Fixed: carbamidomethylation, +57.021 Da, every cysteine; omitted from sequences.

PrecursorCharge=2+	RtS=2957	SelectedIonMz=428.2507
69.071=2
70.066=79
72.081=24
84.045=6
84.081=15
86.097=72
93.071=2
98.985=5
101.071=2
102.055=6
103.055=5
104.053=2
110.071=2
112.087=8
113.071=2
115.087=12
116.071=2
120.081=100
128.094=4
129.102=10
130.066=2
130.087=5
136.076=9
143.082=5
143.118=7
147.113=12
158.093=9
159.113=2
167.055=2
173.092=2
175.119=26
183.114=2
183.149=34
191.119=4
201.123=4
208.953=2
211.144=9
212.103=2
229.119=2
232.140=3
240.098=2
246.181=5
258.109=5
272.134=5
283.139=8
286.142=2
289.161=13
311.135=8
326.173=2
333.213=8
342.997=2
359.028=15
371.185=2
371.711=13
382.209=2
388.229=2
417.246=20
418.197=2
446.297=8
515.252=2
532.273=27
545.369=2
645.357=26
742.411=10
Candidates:
#1 [Gln->pyro-Glu]-QGAAVISVK (confidence 99%)
Mods: cyclisation to pyroglutamate on the N-terminus | Formula: C38H66N10O12 | Precursor error: +0.8 ppm | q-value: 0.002 | Observed mass: 854.487 Da
Identified fragments: 72.081 is V immonium | 84.045 is a1+ | 84.081 is K-NH3 immonium | 86.097 is L/I immonium | 101.071 is Q immonium | 129.102 is y1-H2O+ | 130.087 is y1-NH3+ | 147.113 is y1+ | 212.103 is a3+ | 240.098 is b3+ | 246.181 is y2+ | 283.139 is a4+ | 311.135 is b4+ | 333.213 is y3+ | 446.297 is y4+ | 545.369 is y5+

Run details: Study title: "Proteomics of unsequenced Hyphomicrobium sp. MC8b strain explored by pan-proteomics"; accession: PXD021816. The sample originates from Hyphomicrobium sp. MC8b. Conditions of this sample: strain: MC8b; material: cells; medium: mineral minimal medium; time: exponential phase; genome: PRJEB40967. The proteins were cleaved with trypsin. The instrument was Q Exactive HF.